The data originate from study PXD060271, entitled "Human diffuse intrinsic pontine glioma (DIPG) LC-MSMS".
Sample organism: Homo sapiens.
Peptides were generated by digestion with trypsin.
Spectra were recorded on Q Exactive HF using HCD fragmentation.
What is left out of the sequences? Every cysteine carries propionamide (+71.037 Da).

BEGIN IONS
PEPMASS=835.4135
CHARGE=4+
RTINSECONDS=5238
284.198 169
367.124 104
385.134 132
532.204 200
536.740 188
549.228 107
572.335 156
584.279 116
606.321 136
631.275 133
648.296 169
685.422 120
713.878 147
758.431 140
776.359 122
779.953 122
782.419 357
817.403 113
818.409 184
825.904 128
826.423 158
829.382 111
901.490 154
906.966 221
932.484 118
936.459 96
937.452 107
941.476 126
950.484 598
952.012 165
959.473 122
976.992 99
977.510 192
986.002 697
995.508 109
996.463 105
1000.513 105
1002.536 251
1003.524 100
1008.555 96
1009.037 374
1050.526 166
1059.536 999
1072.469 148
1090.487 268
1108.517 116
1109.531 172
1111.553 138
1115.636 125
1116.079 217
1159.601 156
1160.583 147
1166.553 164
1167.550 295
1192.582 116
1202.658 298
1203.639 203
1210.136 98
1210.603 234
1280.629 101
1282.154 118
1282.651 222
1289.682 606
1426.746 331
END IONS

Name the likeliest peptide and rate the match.
QGSEFVQGSTSIFASGSELHSSLTSEIHFLR (prob. 99%)

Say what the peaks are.
  385.134 b4-NH3
  532.204 b5-NH3
  549.228 b5
  572.335 y4
  631.275 b6-NH3
  648.296 b6
  685.422 y5
  713.878 y12^2
  776.359 b7
  826.423 y14-NH3^2
  901.490 y7
  906.966 y16^2
  941.476 y17-H2O^2
  950.484 y17^2
  976.992 y18-H2O^2
  986.002 y18^2
  1002.536 y8
  1050.526 y19-H2O^2
  1059.536 y19^2
  1090.487 b11-H2O
  1115.636 y9
  1116.079 y20^2
  1159.601 y21^2
  1202.658 y10
  1210.136 y22^2
  1282.154 y24^2
  1282.651 y24^2 isotope
  1289.682 y11
  1426.746 y12

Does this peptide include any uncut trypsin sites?
The peptide contains none.

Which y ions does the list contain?
y4, y5, y7, y8, y9, y10, y11, y12, y16, y17, y18, y19, y20, y21, y22 and y24.

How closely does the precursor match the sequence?
Against the calculated m/z of 835.4127, the error is +1.0 ppm.